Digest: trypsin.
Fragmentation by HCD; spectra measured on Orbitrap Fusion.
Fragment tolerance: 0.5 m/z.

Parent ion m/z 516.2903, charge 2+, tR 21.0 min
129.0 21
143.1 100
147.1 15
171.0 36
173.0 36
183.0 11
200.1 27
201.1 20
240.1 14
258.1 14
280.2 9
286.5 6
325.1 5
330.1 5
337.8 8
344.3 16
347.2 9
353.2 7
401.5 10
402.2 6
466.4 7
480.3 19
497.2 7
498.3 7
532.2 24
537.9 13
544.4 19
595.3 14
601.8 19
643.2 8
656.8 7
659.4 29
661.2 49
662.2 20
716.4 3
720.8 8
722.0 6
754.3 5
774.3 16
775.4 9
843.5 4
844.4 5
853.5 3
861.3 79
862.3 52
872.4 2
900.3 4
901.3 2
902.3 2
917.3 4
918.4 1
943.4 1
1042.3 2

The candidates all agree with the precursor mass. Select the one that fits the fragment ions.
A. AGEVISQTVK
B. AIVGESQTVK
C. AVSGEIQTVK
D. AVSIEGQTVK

Result: D, AVSIEGQTVK.

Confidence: high
Ions assigned:
m/z 147.1: y_1
m/z 347.2: y_3
m/z 532.2: y_5
m/z 661.2: y_6
m/z 774.3: y_7
m/z 861.3: y_8
m/z 171.0: b_2
m/z 258.1: b_3
m/z 129.0: y_1-H2O
m/z 330.1: y_3-NH3
m/z 643.2: y_6-H2O
m/z 843.5: y_8-H2O
m/z 844.4: y_8-NH3
m/z 943.4: y_9-NH3
m/z 240.1: b_3-H2O
m/z 353.2: b_4-H2O
m/z 143.1: a_2
m/z 662.2: y_6 M+1
m/z 775.4: y_7 M+1
m/z 862.3: y_8 M+1